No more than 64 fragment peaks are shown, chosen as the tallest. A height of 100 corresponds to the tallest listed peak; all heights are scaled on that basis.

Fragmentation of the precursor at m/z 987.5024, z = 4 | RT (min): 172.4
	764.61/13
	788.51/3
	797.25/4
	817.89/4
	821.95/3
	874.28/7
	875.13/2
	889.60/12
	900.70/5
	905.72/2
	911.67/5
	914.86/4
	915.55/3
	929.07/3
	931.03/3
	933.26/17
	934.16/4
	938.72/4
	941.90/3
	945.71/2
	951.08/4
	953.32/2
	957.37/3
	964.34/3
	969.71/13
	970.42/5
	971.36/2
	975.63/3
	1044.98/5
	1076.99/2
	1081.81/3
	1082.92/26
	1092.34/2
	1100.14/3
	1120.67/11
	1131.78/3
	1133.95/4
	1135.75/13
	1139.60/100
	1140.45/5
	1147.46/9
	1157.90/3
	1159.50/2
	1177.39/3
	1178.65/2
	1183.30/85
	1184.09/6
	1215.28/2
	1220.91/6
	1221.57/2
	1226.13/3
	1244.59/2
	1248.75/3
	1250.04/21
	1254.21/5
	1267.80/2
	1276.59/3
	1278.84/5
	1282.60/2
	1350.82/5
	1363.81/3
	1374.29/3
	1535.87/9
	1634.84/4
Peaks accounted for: 764.61 y(14) 2+, 1100.14 y(21) 2+, 1226.13 y(23) 2+, 1276.59 y(24) 2+, 1082.92 y(30) 3+, 1120.67 y(31) 3+, 1139.60 y(32) 3+, 1183.30 y(33) 3+, 1250.04 y(35) 3+, 1248.75 b(12), 1135.75 y(10) or b(11)
Best match: LSSIMGLNATFIFTHDSIAVGEDGPTHEPIEQLAGLR[Label:13C(6)15N(4)] (high)
Elemental formula: C168[13C]6H274N42[15N]4O56S
Theoretical neutral mass: 3945.9810 Da
Precursor error: -0.1 ppm
Backbone bonds with an ion: 10 of 36
Protein match: Transketolase (tkt, P66962)
Taxon: Staphylococcus aureus
Measured neutral mass: 3945.980 Da
Stretches of unproven order: L1-S2, S3-I4, N8-I12, H15-D16, S17-D23, G24-R37

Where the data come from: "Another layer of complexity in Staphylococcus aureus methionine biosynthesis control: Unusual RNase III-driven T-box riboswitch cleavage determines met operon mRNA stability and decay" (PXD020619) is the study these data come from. The sample analysed here came from Staphylococcus aureus subsp. aureus str. Newman. Protease for the digest: trypsin. Ion dissociation was performed by CID. Fragment tolerance: 0.5 m/z.